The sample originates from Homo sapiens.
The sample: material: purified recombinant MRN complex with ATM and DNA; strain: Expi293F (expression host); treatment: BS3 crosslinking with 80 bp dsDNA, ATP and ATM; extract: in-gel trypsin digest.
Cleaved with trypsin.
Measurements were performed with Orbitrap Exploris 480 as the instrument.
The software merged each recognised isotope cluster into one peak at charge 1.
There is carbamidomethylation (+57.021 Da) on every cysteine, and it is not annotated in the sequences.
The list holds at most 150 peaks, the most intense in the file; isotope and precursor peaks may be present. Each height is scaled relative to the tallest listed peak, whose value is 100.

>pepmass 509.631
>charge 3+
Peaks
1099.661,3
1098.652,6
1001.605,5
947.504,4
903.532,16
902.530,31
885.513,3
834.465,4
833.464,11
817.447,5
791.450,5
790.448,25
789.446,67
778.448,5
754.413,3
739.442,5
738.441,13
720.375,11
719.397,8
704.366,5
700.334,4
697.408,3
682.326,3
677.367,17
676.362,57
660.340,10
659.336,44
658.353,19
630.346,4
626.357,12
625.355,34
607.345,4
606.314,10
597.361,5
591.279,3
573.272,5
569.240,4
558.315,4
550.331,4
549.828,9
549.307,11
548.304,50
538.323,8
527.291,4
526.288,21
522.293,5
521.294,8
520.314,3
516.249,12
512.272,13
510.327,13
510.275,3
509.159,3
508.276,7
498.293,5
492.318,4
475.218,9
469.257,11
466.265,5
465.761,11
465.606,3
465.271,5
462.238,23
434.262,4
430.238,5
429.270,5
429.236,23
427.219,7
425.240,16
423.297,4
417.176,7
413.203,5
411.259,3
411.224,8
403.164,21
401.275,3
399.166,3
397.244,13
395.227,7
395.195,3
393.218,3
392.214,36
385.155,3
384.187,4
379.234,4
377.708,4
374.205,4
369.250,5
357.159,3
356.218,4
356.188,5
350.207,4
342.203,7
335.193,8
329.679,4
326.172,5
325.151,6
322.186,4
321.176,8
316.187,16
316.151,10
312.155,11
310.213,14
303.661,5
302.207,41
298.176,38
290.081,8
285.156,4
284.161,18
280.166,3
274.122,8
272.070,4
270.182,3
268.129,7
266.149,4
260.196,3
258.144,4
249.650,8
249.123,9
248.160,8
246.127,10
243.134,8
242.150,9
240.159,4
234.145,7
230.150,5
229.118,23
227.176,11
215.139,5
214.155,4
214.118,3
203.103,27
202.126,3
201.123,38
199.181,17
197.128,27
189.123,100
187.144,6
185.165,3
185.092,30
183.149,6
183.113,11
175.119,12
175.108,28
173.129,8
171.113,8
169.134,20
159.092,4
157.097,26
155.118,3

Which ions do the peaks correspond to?
y2 +TK = 248.16, y3 +S = 335.19, y4 +G = 392.21, y5 +K[+27.9949] = 548.30, y6 +Q = 676.36, y7 +L = 789.45, y7(2+) = 395.23, y8 +L = 902.53, y9 +V = 1001.61, y10 +P = 1098.65, y10(2+) = 549.83, b2 +ID = 229.12, b3 +I = 342.20, b4 +S = 429.24, b5 +P = 526.29, b6 +V = 625.36, b7 +L = 738.44, y2-18 = 230.15, y4-18 = 374.21, y6-18 = 658.35, y6-17 = 659.34, y6-18(2+) = 329.68, b4-18 = 411.22, b6-18 = 607.35, a2 = 201.12, a5 = 498.29, a6 = 597.36, int SPV-18 = 266.15, int ISP-18 = 280.17, int SPV = 284.16, int ISP = 298.18, int PVL = 310.21, int DIS = 316.15, int ISPV = 397.24, int DISP = 413.20, int PVLL = 423.30, a2 M+1 = 202.13, y4 M+1 = 393.22, b4 M+1 = 430.24, b5 M+1 = 527.29, y5 M+1 = 549.31, y10(2+) M+1 = 550.33, b6 M+1 = 626.36, y6-17 M+1 = 660.34, y6 M+1 = 677.37, b7 M+1 = 739.44, y7 M+1 = 790.45, y7 M+2 = 791.45, y8 M+1 = 903.53, y10 M+1 = 1099.66

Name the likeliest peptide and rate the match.
IDISPVLLQK[+27.9949]GSTK
Probability correct: 90%
Could also be: -